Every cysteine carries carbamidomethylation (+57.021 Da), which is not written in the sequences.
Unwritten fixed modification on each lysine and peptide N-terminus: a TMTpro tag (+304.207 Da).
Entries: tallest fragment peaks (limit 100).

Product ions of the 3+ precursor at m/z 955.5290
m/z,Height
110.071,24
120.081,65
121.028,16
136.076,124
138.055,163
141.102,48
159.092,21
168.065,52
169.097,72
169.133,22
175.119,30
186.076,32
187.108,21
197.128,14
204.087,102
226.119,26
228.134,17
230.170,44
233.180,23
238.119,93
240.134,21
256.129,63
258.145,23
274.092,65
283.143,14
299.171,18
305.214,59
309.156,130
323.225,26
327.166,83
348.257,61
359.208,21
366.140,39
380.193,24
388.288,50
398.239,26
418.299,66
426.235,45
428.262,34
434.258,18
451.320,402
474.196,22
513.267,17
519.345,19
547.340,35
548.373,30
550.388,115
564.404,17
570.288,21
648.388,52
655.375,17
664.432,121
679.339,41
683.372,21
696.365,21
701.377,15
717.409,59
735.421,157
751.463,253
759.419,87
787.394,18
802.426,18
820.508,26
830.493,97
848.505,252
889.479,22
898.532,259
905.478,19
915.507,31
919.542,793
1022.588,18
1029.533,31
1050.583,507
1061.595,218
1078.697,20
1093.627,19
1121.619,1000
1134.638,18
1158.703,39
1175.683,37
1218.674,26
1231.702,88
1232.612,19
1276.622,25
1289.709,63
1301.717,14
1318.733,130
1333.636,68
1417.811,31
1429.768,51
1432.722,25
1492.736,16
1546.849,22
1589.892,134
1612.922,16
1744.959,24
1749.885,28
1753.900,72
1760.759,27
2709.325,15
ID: LTESLAMAPASAVSGLYFSNVK (firm, 99%)
Modifications: only the fixed ones | Chemical formula: C117[13C]14H212N26[15N]4O38S | Calculated monoisotopic mass: 2863.5651 Da | Precursor error: +0.0 ppm | Backbone bonds with an ion: 19 of 21 | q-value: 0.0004 | From protein: Methionine synthase (Mtr, Q9Z2Q4) | Location: 1191-1212 | Neutral mass: 2863.565 Da | Stretches of unproven order: S11-A12, G15-L16
Peak labels:
- 451.32: y1
- 550.39: y2
- 664.43: y3
- 751.46: y4
- 898.53: y5
- 1061.60: y6
- 1231.70: y8
- 1318.73: y9
- 1417.81: y10
- 418.30: b1
- 519.35: b2
- 648.39: b3
- 735.42: b4
- 848.51: b5
- 919.54: b6
- 1050.58: b7
- 1121.62: b8
- 1218.67: b9
- 1289.71: b10
- 1546.85: b13
- 1301.72: y9-17
- 717.41: b4-18
- 830.49: b5-18
- 1429.77: b12-18
- 820.51: a5
- 1022.59: a7
- 1093.63: a8
- 141.10: int. AP-28
- 169.10: int. AP
- 187.11: int. VS
- 238.12: int. PAS-18
- 240.13: int. APA
- 256.13: int. PAS
- 258.15: int. SAV
- 327.17: int. APAS
- 426.24: int. PASAV
- 513.27: int. PASAVS
- 120.08: F immonium
- 136.08: Y immonium
- 305.21: whole tag

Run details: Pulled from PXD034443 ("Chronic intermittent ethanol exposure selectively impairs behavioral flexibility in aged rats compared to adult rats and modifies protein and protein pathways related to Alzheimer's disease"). The sample analysed here came from Rattus norvegicus. Recorded for this sample: material: hippocampus; time: young adult (8 weeks old at start); tmt mix: ethanol gavage and water gavage rats; fraction: 18. Proteins were digested with trypsin. The instrument in this experiment was Q Exactive HF.